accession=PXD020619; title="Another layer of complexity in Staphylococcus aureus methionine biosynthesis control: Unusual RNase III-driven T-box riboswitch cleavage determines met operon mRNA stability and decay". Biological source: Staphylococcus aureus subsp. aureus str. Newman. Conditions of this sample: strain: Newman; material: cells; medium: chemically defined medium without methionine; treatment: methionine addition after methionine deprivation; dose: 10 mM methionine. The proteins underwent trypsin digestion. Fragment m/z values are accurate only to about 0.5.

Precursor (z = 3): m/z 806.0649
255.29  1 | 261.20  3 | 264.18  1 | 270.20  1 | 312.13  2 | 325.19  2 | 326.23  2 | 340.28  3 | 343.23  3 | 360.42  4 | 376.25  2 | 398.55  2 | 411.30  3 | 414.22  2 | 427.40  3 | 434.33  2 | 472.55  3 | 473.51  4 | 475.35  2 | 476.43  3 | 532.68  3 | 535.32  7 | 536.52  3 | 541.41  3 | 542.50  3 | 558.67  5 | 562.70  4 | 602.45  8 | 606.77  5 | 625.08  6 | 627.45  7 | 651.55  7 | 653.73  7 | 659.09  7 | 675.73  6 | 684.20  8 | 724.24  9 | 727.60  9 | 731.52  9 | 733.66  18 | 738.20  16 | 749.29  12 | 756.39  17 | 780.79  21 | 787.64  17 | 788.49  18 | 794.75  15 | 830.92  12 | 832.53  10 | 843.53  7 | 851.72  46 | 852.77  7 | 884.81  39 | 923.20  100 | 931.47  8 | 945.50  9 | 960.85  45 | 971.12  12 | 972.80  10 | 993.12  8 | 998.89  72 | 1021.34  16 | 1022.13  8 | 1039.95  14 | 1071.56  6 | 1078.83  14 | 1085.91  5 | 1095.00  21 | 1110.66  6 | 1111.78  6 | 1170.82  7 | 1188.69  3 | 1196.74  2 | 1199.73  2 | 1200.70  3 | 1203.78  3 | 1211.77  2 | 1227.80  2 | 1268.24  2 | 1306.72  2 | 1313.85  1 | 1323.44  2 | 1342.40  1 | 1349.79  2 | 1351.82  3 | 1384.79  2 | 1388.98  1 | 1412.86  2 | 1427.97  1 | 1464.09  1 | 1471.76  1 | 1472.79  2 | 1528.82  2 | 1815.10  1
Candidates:
1. LSPEEAESPGITMEITEELVNK - 90%
Chemical formula: C103H170N24O40S; Mass error: +0.1 ppm; Explained intensity: 18%; Bond coverage: 13 of 21; Source protein: NADH-dependent flavin oxidoreductase (NWMN_0826, A0A0H3KBS1); Residues: 228-249; Protein's organism: Staphylococcus aureus; Order taken from the database: L1-E4, E5-A6, P9-I11, M13-E14, N21-K22
Fragment matches:
756.39 → b7
787.64 → y14++
1078.83 → b20++
830.92 → y15++
832.53 → y7
972.80 → b18++
727.60 → b14-H2O++
731.52 → y6
945.50 → y8
602.45 → y5
627.45 → b6
1110.66 → b11
360.42 → y3
261.20 → y2
343.23 → y3-NH3
427.40 → b4
1188.69 → y10-NH3
1306.72 → y11
1211.77 → b12
1471.76 → b14